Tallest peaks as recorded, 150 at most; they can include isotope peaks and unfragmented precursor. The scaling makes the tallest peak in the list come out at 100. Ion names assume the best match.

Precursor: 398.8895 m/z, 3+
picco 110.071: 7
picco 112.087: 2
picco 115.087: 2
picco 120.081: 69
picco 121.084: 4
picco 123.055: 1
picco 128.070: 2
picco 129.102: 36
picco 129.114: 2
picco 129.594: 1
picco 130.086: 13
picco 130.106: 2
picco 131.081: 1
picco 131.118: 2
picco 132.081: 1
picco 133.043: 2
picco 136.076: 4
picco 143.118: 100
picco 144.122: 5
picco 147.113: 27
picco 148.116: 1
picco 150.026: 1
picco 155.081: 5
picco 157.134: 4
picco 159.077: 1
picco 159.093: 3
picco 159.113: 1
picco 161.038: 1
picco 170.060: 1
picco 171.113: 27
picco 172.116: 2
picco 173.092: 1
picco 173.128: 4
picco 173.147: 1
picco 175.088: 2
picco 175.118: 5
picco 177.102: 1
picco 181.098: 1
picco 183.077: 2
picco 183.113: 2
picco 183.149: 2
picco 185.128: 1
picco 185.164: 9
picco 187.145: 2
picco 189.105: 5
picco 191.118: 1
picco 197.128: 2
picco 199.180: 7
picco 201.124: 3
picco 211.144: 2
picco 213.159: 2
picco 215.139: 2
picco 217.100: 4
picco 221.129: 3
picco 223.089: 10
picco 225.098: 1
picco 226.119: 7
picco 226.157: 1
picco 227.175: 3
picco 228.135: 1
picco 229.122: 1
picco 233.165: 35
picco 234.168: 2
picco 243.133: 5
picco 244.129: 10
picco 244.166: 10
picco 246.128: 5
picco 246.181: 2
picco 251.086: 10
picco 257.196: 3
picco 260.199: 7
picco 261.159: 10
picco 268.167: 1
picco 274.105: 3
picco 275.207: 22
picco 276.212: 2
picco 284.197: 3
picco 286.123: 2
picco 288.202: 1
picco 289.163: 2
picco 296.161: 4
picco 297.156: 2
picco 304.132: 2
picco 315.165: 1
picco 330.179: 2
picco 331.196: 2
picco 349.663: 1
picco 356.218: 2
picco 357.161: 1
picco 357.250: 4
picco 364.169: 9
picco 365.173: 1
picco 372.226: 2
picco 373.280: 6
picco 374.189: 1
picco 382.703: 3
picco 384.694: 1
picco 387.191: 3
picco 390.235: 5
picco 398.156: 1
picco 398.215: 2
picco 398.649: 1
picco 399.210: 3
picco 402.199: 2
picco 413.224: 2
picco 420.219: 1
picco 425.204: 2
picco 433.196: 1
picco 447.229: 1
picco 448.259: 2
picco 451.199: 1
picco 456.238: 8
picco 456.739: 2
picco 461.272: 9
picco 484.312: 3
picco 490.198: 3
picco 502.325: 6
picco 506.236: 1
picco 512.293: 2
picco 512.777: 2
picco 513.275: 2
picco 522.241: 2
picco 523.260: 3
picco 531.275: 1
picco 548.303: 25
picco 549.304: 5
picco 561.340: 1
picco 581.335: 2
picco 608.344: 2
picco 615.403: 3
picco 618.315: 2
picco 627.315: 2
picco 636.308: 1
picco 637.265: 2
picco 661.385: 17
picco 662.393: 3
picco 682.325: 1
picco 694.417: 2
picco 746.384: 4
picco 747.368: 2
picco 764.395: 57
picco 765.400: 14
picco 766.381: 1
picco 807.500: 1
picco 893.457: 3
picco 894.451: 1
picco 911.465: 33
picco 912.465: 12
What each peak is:
y1: 147.113
y2: 275.207
y3: 390.235
y4: 461.272
y5: 548.303
y6: 661.385
y6²⁺: 331.196
y7: 764.395
y7²⁺: 382.703
y8: 911.465
y8²⁺: 456.238
y9²⁺: 512.777
b2: 171.113
b3: 284.197
y1-H2O: 129.102
y1-NH3: 130.086
y2-H2O: 257.196
y2-NH3²⁺: 129.594
y3-H2O: 372.226
y5-NH3: 531.275
y7-H2O: 746.384
y7-NH3: 747.368
y7-NH3²⁺: 374.189
y8-H2O: 893.457
y8-H2O²⁺: 447.229
a2: 143.118
int(SA-CO): 131.081
int(SA): 159.077
int(LS-CO): 173.128
int(LS-H2O): 183.113
int(VI-CO): 185.164
int(CL-CO): 189.105
int(LS): 201.124
int(VI): 213.159
int(CL): 217.100
int(FC-CO): 223.089
int(IF-CO): 233.165
int(DK): 244.129
int(FC): 251.086
int(IF): 261.159
int(SAD): 274.105
int(CLS-H2O): 286.123
int(CLS): 304.132
int(ADK): 315.165
int(IFC): 364.169
int(SADK): 402.199
int(FCLS): 451.199
imm. F: 120.081
imm. F M+1: 121.084
a2 M+1: 144.122
y1 M+1: 148.116
b2 M+1: 172.116
int(IF-CO) M+1: 234.168
y2 M+1: 276.212
int(IFC) M+1: 365.173
y8²⁺ M+1: 456.739
y9²⁺ M+1: 513.275
y5 M+1: 549.304
y6 M+1: 662.393
y7 M+1: 765.400
y8 M+1: 912.465
Candidates:
#1 AVIFCLSADKK: 0.99
Elemental formula: C54H91N13O15S
Intensity explained: 75%
Measured neutral mass: 1193.647 Da
Order not fixed by the main ion series: A1-V2

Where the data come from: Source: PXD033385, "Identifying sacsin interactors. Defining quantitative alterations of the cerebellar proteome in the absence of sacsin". Species listed for the study: Homo sapiens and Mus musculus. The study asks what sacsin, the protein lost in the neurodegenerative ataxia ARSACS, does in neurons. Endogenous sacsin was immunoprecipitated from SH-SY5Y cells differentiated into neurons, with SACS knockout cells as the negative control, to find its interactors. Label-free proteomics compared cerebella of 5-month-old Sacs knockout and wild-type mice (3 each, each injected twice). The digest was prepared with trypsin. Frag. method: HCD.